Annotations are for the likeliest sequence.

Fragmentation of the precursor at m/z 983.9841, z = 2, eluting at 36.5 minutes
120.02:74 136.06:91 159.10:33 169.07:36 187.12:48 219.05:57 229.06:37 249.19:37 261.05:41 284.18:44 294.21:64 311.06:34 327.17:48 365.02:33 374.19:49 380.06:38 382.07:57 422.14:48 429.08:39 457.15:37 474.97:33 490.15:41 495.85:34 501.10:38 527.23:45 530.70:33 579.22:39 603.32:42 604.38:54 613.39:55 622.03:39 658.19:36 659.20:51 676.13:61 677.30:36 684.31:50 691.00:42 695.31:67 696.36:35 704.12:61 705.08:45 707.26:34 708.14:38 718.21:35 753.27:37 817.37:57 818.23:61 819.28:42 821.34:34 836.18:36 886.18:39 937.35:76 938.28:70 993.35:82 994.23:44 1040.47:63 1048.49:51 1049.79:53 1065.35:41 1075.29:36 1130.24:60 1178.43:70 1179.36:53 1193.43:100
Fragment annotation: 294.21 y_2, 579.22 y_5, 707.26 y_6, 836.18 y_7, 937.35 y_8, 1065.35 y_9, 1178.43 y_10, 219.05 b_2, 382.07 b_3, 676.13 b_5, 658.19 b_5-H2O, 120.02 Imm-F, 136.06 Imm-Y, 677.30 b_5 13C, 1179.36 y_10 13C
Proposed sequence: SMYFFLLQTEQGDIFK (prob. 0.99)
Mods: none; Molecular formula: C93H135N19O26S; Monoisotopic mass: 1965.9546 Da; Error: -0.5 ppm; Explained intensity: 27%; Cleavages seen: 10 of 15; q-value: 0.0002; From protein: Splicing factor 3B subunit 3 (Sf3b3, Q9W0M7); Residues: 297-312; Protein's organism: Drosophila melanogaster; Observed mass: 1965.954 Da; Order taken from the database: S1-M2, G12-I14, F15-K16

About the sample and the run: The study covers Drosophila melanogaster and Homo sapiens. Nuclear extracts, anti-FLAG agarose immunoprecipitation, S-Trap digestion with trypsin; nanoLC-MS/MS on C18 PepMap column, Orbitrap Fusion, positive mode top-speed DDA with ion-trap CID MS/MS, label free. Sample details: strain: S2. Digest: trypsin. The spectra were recorded on Orbitrap Fusion. Expect fragment mass errors of up to 0.5 m/z.